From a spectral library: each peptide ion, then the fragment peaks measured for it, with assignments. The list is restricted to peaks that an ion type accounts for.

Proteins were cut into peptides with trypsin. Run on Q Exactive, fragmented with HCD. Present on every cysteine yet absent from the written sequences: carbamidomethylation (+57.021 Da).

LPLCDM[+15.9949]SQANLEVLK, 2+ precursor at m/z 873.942
129.102 -> 70 = y1-H2O
130.086 -> 43 = y1-NH3
147.113 -> 73 = y1
183.150 -> 77 = a2
211.144 -> 100 = b2
260.197 -> 88 = y2
359.266 -> 39 = y3
371.175 -> 36 = PLC internal
486.203 -> 37 = PLCD internal
488.308 -> 22 = y4
715.437 -> 23 = y6
1001.562 -> 24 = y9
1146.489 -> 24 = b10
ID confidence: 0.98

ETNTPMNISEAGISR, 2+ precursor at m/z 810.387
175.119 -> 10 = y1
188.103 -> 7 = TN-CO internal
198.088 -> 5 = TN-H2O internal
213.087 -> 12 = b2-H2O
216.098 -> 13 = TN internal
231.098 -> 6 = b2
262.151 -> 9 = y2
327.131 -> 13 = b3-H2O
343.145 -> 12 = PMN internal
428.178 -> 13 = b4-H2O
432.259 -> 8 = y4
503.295 -> 15 = y5
632.341 -> 6 = y6
719.368 -> 38 = y7
832.452 -> 11 = y8
946.497 -> 25 = y9
1077.541 -> 13 = y10
1157.566 -> 6 = y11-NH3
1174.589 -> 100 = y11
1275.643 -> 5 = y12
ID confidence: 0.99

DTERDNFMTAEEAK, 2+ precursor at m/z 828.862
129.102 -> 100 = y1-H2O
130.087 -> 47 = y1-NH3
147.113 -> 61 = y1
200.139 -> 33 = y2-H2O
218.150 -> 61 = y2
329.183 -> 32 = y3-H2O
347.194 -> 21 = y3
458.227 -> 15 = y4-H2O
547.279 -> 14 = y5
878.361 -> 13 = b7
879.368 -> 13 = b7 isotope
1009.404 -> 27 = b8
1110.455 -> 23 = b9
1181.495 -> 19 = b10
1310.546 -> 28 = b11
1439.580 -> 16 = b12
ID confidence: 0.99